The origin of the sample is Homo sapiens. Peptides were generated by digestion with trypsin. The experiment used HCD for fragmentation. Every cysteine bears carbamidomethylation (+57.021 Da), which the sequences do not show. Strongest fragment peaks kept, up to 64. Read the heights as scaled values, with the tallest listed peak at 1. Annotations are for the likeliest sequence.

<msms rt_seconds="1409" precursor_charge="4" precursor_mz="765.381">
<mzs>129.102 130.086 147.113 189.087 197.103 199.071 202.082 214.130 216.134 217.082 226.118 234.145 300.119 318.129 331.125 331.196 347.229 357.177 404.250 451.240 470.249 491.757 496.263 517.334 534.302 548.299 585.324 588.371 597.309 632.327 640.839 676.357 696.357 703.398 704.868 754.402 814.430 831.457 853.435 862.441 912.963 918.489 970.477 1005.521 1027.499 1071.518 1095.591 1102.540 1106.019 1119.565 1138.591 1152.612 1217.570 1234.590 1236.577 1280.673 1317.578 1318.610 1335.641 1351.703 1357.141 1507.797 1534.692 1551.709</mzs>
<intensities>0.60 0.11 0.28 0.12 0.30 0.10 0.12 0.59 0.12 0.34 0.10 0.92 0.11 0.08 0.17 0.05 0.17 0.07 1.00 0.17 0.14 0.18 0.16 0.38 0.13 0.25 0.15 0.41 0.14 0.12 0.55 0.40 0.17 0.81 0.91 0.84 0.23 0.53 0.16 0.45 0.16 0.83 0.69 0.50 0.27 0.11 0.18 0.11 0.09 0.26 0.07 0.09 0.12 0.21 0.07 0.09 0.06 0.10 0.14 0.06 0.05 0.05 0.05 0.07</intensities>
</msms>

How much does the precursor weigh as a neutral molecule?
That works out to 3057.495 Da: (m/z − 1.00728) × 4.

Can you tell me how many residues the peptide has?
Number of residues: 31.

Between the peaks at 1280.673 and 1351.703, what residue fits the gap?
Gap: 71.030 | Match: alanine (A) | Residue mass: 71.037

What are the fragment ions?
129.102  y1-H2O
130.086  y1-NH3
147.113  y1
189.087  internal SE-CO
197.103  b2-NH3
199.071  internal SE-H2O
202.082  internal NS
214.130  b2
216.134  y2-H2O
217.082  internal SE
234.145  y2
300.119  internal SET-H2O
318.129  internal SET
331.125  internal TDN
347.229  y3
357.177  internal DALG
404.250  y4
451.240  b14³⁺
470.249  b15³⁺
491.757  b10²⁺
496.263  b5
517.334  y5
548.299  b11²⁺
588.371  y6
597.309  b6
632.327  b13-NH3²⁺
640.839  b13²⁺
676.357  b14²⁺
696.357  b15-NH3²⁺
703.398  y7
704.868  b15²⁺
754.402  b16²⁺
814.430  y8-NH3
831.457  y8
853.435  b18-H2O²⁺
862.441  b18²⁺
912.963  b19²⁺
918.489  y9
970.477  b20²⁺
1005.521  y10
1027.499  b21²⁺
1095.591  b11
1102.540  y11-NH3
1106.019  b23-NH3²⁺
1119.565  y11
1152.612  b12
1217.570  y12-NH3
1234.590  y12
1280.673  b13
1318.610  y13-NH3
1335.641  y13
1351.703  b14
1507.797  b16
1534.692  y15-NH3
1551.709  y15

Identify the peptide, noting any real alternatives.
GRPGQTGKEALGQAGVSETDNSSQDALGLSK (high, 99%)